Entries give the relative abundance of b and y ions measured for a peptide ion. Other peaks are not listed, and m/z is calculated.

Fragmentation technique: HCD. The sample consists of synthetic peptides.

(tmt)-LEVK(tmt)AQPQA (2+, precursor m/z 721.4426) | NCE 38
218.114 70 y2
315.166 350 y3
343.254 130 b1
464.815 140 b4(2+)
472.297 210 b2
500.334 240 b5(2+)
564.363 999 b6(2+)
571.365 90 b3
612.889 50 b7(2+)
676.919 230 b8(2+)
871.520 50 y6
928.623 60 b4
970.588 140 y7
999.660 70 b5
1127.719 120 b6

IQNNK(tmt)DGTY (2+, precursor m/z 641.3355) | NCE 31
182.081 90 y1
242.150 320 b2
283.129 60 y2
356.193 40 b3
406.721 20 y5(2+)
414.250 20 b5(2+)
471.764 30 b6(2+)
520.764 20 y7(2+)
550.799 30 b8(2+)
584.793 40 y8(2+)
812.435 220 y5
827.494 60 b5
926.478 260 y6
942.521 50 b6
999.542 40 b7
1040.521 999 y7
1168.580 40 y8

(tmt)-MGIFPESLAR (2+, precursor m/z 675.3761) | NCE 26
175.119 869 y1
246.156 80 y2
359.240 40 y3
361.211 759 b1
410.222 20 y7(2+)
418.232 270 b2
446.272 999 y4
531.316 679 b3
672.367 519 y6
678.385 939 b4
819.436 529 y7
904.480 709 b6
932.520 140 y8
989.541 739 y9
991.512 290 b7
1104.596 200 b8
1175.633 380 b9

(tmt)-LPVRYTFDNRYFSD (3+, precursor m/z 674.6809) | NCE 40
134.045 80 y1
221.077 210 y2
343.254 999 b1
348.242 200 b4(2+)
368.145 40 y3
440.307 60 b2
480.297 80 b6(2+)
539.375 190 b3
553.832 70 b7(2+)
611.345 410 b8(2+)
668.367 110 b9(2+)
687.310 70 y5
801.353 539 y6
840.394 60 y13(2+)
916.380 70 y7
1063.448 70 y8
1164.496 60 y9
1327.559 50 y10
1335.726 20 b9

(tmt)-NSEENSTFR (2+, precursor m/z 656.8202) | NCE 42
175.119 999 y1
322.187 160 y2
344.213 310 b1
423.235 90 y3
431.245 190 b2
510.267 90 y4
560.288 519 b3
624.310 330 y5
689.330 529 b4
753.353 220 y6
803.373 430 b5
882.395 70 y7
890.405 220 b6
969.427 140 y8
991.453 70 b7
1138.521 180 b8

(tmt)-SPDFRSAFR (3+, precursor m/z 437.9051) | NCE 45
175.119 999 y1
317.202 999 b1
318.682 80 y5(2+)
322.187 180 y2
392.217 519 y6(2+)
393.224 260 y3
414.255 40 b2
416.729 90 b5(2+)
449.730 10 y7(2+)
460.245 30 b6(2+)
480.257 859 y4
498.257 20 y8(2+)
529.282 849 b3
676.350 40 b4